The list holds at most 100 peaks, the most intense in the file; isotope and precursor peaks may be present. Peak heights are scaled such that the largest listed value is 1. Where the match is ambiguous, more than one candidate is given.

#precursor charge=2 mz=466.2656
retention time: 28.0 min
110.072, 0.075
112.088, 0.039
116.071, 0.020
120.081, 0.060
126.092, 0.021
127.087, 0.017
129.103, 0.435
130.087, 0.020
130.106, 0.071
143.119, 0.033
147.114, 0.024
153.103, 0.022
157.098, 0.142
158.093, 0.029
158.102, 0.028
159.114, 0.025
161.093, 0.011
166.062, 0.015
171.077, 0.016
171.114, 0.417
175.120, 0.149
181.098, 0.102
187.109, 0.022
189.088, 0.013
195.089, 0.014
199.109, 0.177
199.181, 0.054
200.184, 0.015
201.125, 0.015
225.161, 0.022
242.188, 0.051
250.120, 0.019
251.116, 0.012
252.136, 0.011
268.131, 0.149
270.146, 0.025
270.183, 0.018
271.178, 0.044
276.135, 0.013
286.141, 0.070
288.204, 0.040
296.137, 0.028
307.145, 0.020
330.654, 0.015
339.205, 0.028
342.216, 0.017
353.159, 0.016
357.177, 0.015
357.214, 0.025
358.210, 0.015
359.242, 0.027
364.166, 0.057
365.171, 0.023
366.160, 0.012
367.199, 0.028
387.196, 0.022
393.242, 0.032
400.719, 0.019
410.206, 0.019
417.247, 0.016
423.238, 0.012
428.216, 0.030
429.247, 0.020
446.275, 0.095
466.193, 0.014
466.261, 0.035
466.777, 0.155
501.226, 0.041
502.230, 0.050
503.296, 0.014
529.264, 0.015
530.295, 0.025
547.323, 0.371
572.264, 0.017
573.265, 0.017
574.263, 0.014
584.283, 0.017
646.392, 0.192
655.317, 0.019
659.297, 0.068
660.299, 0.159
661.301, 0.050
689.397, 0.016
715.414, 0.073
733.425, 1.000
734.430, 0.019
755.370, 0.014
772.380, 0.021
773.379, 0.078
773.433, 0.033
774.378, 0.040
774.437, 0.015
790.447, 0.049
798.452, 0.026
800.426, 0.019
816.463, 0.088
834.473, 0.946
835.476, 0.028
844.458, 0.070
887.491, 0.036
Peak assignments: 175.120 is y1+ +R | 288.204 is y2+ +L | 359.242 is y3+ +A | 446.275 is y4+ +S | 547.323 is y5+ +T | 646.392 is y6+ +V | 733.425 is y7+ +S | 834.473 is y8+ +T | 199.109 is b2+ +PT | 286.141 is b3+ +S | 158.093 is y1-NH3+ | 271.178 is y2-NH3+ | 342.216 is y3-NH3+ | 429.247 is y4-NH3+ | 530.295 is y5-NH3+ | 715.414 is y7-H2O+ | 358.210 is y7-H2O++ | 816.463 is y8-H2O+ | 181.098 is b2-H2O+ | 268.131 is b3-H2O+ | 367.199 is b4-H2O+ | 171.114 is a2+ | 159.114 is internal SV-CO | 161.093 is internal TS-CO | 171.077 is internal TS-H2O | 187.109 is internal SV | 189.088 is internal TS | 201.125 is internal VT | 112.088 is imm R-NH3 | 734.430 is y7+ 13C | 835.476 is y8+ 13C
Candidate: PTSVTSALR
Certainty: confident
Calculated monoisotopic mass: 930.5134 Da
Explained intensity: 61%
Bonds covered: 8 of 8
Protein match: Heat shock protein beta-7 (HSPB7, Q9UBY9)
Order not fixed by the main ion series: none

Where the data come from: In terms of species, the sample is from Homo sapiens. Recorded for this sample: clinical group: histologically normal; time: adult; material: heart; extract: basic reversed-phase peptide fractionation; method: basic reversed-phase fractionation, LTQ Orbitrap Velos; fraction: 14. Fragmentation mode: HCD.